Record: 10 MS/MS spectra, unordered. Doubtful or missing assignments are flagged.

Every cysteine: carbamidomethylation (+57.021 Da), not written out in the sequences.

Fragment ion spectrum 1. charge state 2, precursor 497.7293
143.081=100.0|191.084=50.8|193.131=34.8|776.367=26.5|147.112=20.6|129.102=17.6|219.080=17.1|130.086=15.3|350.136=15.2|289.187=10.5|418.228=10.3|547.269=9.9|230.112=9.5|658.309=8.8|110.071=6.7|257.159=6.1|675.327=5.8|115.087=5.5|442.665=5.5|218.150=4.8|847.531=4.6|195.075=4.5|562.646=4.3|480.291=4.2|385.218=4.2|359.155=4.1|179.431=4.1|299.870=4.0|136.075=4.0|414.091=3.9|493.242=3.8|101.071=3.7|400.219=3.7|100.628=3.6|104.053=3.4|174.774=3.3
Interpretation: SMTQEEAAK
Chance of being right: 99%
Calculated monoisotopic mass: 993.4437 Da
Precursor mass error: +0.3 ppm
Share of listed intensity explained: 74%
Precursor neutral mass: 993.444 Da
Annotated peaks: immonium Q 101.071; immonium M 104.053; internal AA-CO 115.087; y1-H2O+ 129.102; y1-NH3+ 130.086; internal AA 143.081; y1+ 147.112; a2+ 191.084; y2+ 218.150; b2+ 219.080; internal TQ 230.112; y3+ 289.187; internal TQE 359.155; y4-H2O+ 400.219; y4+ 418.228; y5+ 547.269; y6-NH3+ 658.309; y6+ 675.327; y7+ 776.367

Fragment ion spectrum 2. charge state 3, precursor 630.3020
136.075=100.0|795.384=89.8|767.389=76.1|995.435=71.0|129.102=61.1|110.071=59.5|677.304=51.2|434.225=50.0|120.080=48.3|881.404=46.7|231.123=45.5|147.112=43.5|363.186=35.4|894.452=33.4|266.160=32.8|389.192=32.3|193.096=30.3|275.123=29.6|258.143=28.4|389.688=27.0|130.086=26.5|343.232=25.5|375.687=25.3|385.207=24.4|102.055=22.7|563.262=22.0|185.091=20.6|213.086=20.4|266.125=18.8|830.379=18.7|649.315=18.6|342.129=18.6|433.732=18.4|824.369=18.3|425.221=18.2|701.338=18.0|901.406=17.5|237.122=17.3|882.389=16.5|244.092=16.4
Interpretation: not identified
Precursor neutral mass: 1887.884 Da

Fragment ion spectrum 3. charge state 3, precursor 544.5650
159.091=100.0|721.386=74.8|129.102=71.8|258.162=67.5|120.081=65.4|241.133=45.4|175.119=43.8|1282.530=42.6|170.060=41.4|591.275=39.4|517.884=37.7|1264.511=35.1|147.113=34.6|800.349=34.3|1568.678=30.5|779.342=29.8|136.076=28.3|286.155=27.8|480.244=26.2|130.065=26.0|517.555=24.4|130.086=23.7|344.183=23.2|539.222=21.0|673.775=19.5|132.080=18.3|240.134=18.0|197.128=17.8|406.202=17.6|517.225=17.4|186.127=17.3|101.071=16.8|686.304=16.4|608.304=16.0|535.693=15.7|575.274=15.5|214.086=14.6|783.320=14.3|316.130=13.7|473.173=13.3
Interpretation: WVVVGAENM(+15.99)GEGSSR plus a calcium ion in place of two protons (+37.947 Da), site not determined
Chance of being right: 40%
Alternative assignments: something else (confidence 60%)
Precursor neutral mass: 1630.673 Da
Annotated peaks: immonium W 159.091; y1+ 175.119; a2+ 258.162; b2+ 286.155; y4+ 406.202; y13++ 673.775; b7+ 779.342; y13-CH4SO+ 1282.530

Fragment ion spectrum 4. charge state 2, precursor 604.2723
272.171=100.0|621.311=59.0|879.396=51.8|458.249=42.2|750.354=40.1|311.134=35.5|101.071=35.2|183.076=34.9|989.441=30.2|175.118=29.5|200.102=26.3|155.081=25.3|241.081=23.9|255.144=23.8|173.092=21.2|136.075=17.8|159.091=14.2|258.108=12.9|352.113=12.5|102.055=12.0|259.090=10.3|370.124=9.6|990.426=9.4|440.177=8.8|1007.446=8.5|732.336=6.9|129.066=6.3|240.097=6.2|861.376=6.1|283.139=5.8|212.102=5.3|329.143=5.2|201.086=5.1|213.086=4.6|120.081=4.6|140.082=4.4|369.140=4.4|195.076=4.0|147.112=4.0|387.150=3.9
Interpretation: no confident match
Precursor neutral mass: 1206.530 Da

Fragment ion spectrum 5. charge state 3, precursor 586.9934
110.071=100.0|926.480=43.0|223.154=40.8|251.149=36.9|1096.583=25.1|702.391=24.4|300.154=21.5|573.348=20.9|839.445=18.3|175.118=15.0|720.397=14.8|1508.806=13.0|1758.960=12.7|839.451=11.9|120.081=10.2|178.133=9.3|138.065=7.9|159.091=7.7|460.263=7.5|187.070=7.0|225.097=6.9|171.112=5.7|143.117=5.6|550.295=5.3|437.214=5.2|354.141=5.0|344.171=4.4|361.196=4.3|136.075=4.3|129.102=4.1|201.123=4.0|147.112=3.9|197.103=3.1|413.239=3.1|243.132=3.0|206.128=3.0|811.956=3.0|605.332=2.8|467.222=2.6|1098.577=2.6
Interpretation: none found
Precursor neutral mass: 1757.958 Da

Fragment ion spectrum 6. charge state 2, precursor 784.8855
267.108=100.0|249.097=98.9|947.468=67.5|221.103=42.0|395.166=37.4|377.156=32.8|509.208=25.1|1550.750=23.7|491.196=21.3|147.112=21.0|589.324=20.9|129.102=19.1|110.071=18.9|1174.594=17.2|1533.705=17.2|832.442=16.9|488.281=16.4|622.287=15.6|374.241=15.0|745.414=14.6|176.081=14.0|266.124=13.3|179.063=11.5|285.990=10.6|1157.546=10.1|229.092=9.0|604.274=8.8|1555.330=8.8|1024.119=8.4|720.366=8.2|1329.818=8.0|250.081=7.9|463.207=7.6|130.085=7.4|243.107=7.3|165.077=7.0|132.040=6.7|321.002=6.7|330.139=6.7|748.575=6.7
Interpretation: KLDNLSLDNENKK, carrying a calcium ion in place of two protons (+37.947 Da) at an undetermined site
Chance of being right: 35%
Alternative assignments: something else (confidence 65%)
Precursor neutral mass: 1567.756 Da
Annotated peaks: y1-H2O+ 129.102; y1-NH3+ 130.085; y1+ 147.112; b3-H2O+ 377.156; b3+ 395.166; b4-H2O+ 491.196; b4+ 509.208; b5-H2O+ 604.274; b5+ 622.287; y8+ 947.468; y10+ 1174.594

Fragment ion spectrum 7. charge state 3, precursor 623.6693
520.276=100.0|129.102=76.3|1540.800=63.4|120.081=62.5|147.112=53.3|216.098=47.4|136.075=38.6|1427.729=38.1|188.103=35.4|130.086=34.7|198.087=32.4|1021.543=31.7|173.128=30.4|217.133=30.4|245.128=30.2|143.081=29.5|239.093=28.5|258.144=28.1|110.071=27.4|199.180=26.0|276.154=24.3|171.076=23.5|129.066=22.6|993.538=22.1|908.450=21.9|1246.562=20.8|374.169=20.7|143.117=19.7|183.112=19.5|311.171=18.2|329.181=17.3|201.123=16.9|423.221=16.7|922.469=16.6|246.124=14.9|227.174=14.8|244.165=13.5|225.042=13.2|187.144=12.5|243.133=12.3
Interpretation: NTIIGFRDYLGVPFEK
Chance of being right: 90%
Calculated monoisotopic mass: 1867.9832 Da
Precursor mass error: +1.5 ppm
Share of listed intensity explained: 67%
Protein match: Ssz1 protein (DASC09_049550, A0AAV5QRT9)
Precursor neutral mass: 1867.986 Da
Annotated peaks: immonium F 120.081; y1-H2O+ 129.102; y1-NH3+ 130.086; immonium Y 136.075; y1+ 147.112; a2+ 188.103; b2-H2O+ 198.087; internal II-CO 199.180; b2+ 216.098; internal PF-CO 217.133; internal II 227.174; internal PF 245.128; y2-H2O+ 258.144; y2+ 276.154; b3-H2O+ 311.171; b3+ 329.181; internal PFE 374.169; y3+ 423.221; y4+ 520.276; y12+ 1427.729; y13+ 1540.800

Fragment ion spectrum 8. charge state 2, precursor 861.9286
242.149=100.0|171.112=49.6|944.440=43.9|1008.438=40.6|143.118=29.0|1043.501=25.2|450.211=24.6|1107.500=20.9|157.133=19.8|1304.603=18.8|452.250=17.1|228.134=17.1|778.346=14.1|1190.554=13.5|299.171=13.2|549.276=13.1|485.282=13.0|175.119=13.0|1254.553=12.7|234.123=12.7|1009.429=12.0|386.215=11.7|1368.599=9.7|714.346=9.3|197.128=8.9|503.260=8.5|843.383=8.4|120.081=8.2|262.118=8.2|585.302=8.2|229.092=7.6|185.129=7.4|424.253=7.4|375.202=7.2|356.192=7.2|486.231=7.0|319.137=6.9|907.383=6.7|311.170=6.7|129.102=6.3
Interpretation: not identified
Precursor neutral mass: 1721.843 Da

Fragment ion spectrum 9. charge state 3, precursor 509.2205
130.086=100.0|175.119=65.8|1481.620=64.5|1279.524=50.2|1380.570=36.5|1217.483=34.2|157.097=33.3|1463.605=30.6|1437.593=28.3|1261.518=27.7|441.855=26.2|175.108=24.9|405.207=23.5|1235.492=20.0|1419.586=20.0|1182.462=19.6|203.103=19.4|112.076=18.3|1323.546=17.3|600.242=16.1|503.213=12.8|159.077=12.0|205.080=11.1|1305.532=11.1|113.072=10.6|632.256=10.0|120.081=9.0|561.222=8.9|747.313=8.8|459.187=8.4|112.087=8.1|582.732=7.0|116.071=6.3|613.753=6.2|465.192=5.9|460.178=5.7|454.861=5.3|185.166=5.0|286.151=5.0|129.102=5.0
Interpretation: TTPSFVSFTDTER and a calcium ion in place of two protons (+37.947 Da), position not fixed by the fragments
Chance of being right: 40%
Alternative assignments: something else (confidence 60%)
Precursor neutral mass: 1524.640 Da
Annotated peaks: immonium R-NH3 112.087; immonium F 120.081; a2+ 175.108; y1+ 175.119; b2+ 203.103; y2-H2O+ 286.151; y3+ 405.207; y11+++ 441.855; p-H2O+++ 503.213; y9-H2O++ 561.222; y10++ 613.753; y11-H2O+ 1305.532; y11+ 1323.546

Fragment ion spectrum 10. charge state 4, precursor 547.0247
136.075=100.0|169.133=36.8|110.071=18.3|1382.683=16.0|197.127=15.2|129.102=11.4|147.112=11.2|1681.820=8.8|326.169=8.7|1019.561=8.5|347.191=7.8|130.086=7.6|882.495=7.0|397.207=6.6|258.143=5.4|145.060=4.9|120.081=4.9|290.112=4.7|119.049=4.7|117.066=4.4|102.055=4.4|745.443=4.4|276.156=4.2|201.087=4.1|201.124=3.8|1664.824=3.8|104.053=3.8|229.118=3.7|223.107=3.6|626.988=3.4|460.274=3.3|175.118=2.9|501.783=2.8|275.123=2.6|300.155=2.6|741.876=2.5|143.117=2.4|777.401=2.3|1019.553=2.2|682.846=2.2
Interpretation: NYP(+15.99)IEAVTMMHHTALLAEK
Chance of being right: 50%
Alternative assignments: NYPIEAVTM(+15.99)MHHTALLAEK (confidence 25%); NYPIEAVTMM(+15.99)HHTALLAEK (confidence 20%)
Protein match: Pyruvate kinase (DASC09_000290, A0AAV5QDD5)
Precursor neutral mass: 2184.070 Da
Annotated peaks for the leading candidate: immonium E 102.055; immonium M 104.053; immonium H 110.071; y1-H2O+ 129.102; y1-NH3+ 130.086; immonium Y 136.075; y1+ 147.112; internal EA 201.087; internal VT 201.124; y2-H2O+ 258.143; internal HH 275.123; y2+ 276.156; internal EAV 300.155; y3+ 347.191; y4+ 460.274; y12-H2O++ 682.846; y7+ 745.443; y8+ 882.495; y9+ 1019.561; y12+ 1382.683; y15-NH3+ 1664.824; y15+ 1681.820

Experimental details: Sample organism: Saccharomycopsis capsularis. Cells scraped from YM agar after 24 days at 25°C; PreOmics iST lysis and LysC/trypsin digestion, with or without iST pseudo-fractionation; nanoLC C18 with 60 or 180 min gradient; Q Exactive DDA top-12 HCD. enzyme=trypsin. What were the spectra measured on? Q Exactive. These are deconvoluted peaks, so an ion of higher charge, the precursor included, can appear at its 1+ m/z.